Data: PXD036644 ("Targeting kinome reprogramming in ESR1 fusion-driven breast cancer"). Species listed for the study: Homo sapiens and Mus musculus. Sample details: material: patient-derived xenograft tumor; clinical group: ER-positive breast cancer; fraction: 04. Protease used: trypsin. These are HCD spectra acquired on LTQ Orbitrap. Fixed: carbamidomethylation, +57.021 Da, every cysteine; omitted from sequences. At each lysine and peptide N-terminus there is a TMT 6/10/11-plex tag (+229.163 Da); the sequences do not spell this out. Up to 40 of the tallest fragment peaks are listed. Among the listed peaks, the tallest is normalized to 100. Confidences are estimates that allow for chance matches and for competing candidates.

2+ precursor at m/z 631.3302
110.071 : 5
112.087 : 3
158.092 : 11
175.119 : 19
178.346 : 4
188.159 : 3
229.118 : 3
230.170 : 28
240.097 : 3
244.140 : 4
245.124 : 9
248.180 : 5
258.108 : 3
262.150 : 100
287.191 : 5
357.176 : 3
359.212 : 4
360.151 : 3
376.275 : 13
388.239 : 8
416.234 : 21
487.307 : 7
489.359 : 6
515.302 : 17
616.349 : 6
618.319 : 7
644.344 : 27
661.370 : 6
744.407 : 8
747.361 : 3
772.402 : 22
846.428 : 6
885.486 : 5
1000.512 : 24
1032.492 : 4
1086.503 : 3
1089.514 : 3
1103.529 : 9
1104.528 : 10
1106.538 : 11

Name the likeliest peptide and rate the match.
GEVEQLDSR (99%)

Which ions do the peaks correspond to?
112.09 [immonium R-NH3], 158.09 [y(1)-NH3], 175.12 [y(1)], 229.12 [int EV], 230.17 [tag ion], 240.10 [int EQ-H2O], 244.14 [y(2)-H2O], 245.12 [y(2)-NH3], 258.11 [int EQ], 262.15 [y(2)], 287.19 [b(1)], 357.18 [int VEQ], 360.15 [y(3)-NH3], 388.24 [a(2)], 416.23 [b(2)], 487.31 [a(3)], 515.30 [b(3)], 616.35 [a(4)], 618.32 [y(5)], 644.34 [b(4)], 744.41 [a(5)], 747.36 [y(6)], 772.40 [b(5)], 846.43 [y(7)], 885.49 [b(6)], 1000.51 [b(7)]